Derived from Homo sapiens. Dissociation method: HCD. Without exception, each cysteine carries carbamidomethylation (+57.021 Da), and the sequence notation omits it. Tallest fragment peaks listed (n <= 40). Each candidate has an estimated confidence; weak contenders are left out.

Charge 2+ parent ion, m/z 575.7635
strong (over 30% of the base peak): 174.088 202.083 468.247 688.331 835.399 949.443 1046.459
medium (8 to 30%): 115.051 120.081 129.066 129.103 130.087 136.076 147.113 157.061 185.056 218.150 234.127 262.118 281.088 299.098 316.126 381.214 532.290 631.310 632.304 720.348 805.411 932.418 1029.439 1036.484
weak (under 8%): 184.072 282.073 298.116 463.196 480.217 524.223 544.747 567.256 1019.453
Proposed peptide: NSNFGYSYAK, very strong
Modified residues: none
Theoretical neutral mass: 1149.5091 Da
Share of listed intensity explained: 78%
Backbone bonds with an ion: 9 of 9
Source protein: GDP-L-fucose synthase (GFUS, Q13630)
Protein positions: 138-147
Species: Homo sapiens
Measured neutral mass: 1149.512 Da
Annotated peaks:
- 147.113: y1
- 218.150: y2
- 381.214: y3
- 468.247: y4
- 631.310: y5
- 688.331: y6
- 835.399: y7
- 949.443: y8
- 1036.484: y9
- 202.083: b2
- 316.126: b3
- 463.196: b4
- 129.103: y1-H2O
- 130.087: y1-NH3
- 932.418: y8-NH3
- 1019.453: y9-NH3
- 184.072: b2-H2O
- 185.056: b2-NH3
- 298.116: b3-H2O
- 299.098: b3-NH3
- 174.088: a2
- 262.118: internal-NF
- 120.081: imm(F)
- 136.076: imm(Y)